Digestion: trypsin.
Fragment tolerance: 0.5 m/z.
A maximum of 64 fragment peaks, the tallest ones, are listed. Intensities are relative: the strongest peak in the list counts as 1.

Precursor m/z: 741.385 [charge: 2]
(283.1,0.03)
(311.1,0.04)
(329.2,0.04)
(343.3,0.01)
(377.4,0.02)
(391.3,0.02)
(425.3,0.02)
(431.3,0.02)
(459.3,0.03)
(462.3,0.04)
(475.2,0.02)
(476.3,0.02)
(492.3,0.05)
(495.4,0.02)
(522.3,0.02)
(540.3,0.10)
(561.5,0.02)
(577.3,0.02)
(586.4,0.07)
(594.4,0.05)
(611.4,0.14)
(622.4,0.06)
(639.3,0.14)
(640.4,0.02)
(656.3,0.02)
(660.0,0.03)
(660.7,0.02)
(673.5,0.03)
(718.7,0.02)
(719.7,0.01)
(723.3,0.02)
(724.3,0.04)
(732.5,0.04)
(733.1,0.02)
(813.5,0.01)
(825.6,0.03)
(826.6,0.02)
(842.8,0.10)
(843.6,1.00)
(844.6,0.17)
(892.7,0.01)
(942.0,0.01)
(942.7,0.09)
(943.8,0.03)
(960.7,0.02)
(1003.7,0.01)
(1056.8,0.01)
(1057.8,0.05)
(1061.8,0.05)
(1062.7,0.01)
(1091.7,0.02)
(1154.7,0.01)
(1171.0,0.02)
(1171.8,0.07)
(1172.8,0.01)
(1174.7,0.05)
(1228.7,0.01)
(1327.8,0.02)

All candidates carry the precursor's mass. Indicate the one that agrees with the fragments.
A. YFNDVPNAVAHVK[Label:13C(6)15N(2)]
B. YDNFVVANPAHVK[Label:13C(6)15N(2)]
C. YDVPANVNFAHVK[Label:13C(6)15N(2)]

A: YFNDVPNAVAHVK[Label:13C(6)15N(2)]. Matched b and y ions: 16 for A, 11 for B and 8 for C.

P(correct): 0.99
Assigned peaks: 283.1 (a2+); 311.1 (b2+); 462.3 (y4+); 540.3 (b4+); 561.5 (y5+); 586.4 (y11++); 611.4 (a5+); 622.4 (b5-NH3+); 639.3 (b5+); 640.4 (b5+ isotope); 660.0 (y12++); 732.5 (precursor-H2O++); 825.6 (y8-H2O+); 843.6 (y8+); 844.6 (y8+ isotope); 942.7 (y9+); 943.8 (y9+ isotope); 1057.8 (y10+); 1171.8 (y11+); 1172.8 (y11+ isotope); 1327.8 (b12+)